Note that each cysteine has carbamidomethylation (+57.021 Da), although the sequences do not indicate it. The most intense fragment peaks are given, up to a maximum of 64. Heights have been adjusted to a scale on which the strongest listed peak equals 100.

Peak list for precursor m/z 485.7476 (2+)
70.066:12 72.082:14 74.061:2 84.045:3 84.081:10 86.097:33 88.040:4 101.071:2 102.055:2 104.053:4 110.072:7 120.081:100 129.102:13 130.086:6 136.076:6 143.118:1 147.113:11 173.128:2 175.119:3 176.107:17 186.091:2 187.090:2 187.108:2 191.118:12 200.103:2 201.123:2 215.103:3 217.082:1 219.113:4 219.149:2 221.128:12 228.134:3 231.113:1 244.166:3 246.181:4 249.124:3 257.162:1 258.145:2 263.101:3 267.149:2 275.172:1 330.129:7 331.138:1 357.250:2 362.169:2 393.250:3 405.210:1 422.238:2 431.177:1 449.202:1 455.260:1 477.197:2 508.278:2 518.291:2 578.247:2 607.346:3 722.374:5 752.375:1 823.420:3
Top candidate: FTDVDFVK 0.99
Elemental formula: C46H67N9O14
Calculated monoisotopic mass: 969.4807 Da
Precursor mass error: -0.1 ppm
Intensity explained: 61%
Cleavages seen: 7 of 7
Measured neutral mass: 969.481 Da
Ion assignments: 120.08 (imm F); 72.08 (imm V); 129.10 (y1-H2O); 221.13 (a2); 147.11 (y1); 84.08 (imm K-NH3); 330.13 (int(DVD)); 130.09 (y1-NH3); 722.37 (y6); 246.18 (y2); 88.04 (imm D); 823.42 (y7); 249.12 (b2); 215.10 (int(DV)); 393.25 (y3); 607.35 (y5); 263.10 (int(DF)); 477.20 (int(DVDF)); 74.06 (imm T); 187.11 (int(DV-CO)); 508.28 (y4); 578.25 (b5); 362.17 (int(VDF)); 217.08 (int(TD)); 231.11 (b2-H2O); 431.18 (int(TDVD))

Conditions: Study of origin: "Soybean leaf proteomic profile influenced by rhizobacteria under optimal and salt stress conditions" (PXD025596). The sample under study is from Glycine max. Sample details: material: leaf; setting: growth chamber, vermiculite; time: 28 days after planting. Proteins were proteolysed with trypsin. These spectra were measured on Q Exactive HF.